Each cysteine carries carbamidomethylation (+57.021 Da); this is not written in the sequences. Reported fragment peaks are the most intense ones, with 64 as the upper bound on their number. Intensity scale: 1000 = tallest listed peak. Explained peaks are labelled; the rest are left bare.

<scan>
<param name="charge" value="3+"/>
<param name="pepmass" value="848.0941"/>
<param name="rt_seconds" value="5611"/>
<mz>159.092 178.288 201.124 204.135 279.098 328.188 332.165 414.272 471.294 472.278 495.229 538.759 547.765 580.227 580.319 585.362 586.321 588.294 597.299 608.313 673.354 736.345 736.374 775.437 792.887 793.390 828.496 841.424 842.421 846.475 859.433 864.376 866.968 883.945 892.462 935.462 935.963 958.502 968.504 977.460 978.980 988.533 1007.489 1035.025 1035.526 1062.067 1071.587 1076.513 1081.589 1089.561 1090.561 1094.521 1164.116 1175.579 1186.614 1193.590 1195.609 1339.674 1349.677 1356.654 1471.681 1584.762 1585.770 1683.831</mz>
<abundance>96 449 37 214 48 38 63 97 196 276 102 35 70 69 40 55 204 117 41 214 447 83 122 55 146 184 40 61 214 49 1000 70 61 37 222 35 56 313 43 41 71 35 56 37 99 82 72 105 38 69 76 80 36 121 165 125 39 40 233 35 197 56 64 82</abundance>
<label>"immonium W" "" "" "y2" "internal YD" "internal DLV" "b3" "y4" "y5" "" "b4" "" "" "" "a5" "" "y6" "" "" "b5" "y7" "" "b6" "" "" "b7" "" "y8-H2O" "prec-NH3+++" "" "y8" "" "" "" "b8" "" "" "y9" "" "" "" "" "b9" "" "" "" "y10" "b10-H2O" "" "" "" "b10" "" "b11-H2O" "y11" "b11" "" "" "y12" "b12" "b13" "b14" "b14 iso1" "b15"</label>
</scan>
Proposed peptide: LAM[+15.9949]YIQGVDSVYDLVWSDGPLGK
Assignment confidence: almost certain, 99%
Mods: oxidation on M3
Formula: C116H176N26O36S
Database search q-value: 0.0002
Observed mass: 2541.260 Da

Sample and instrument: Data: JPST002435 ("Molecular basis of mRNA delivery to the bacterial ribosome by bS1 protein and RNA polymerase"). The sample was sourced from Escherichia coli. Conditions of this sample: fraction: peptide SEC fraction 7. Enzymatic digestion was performed using trypsin. Spectra from Orbitrap Fusion Lumos, fragmentation method HCD.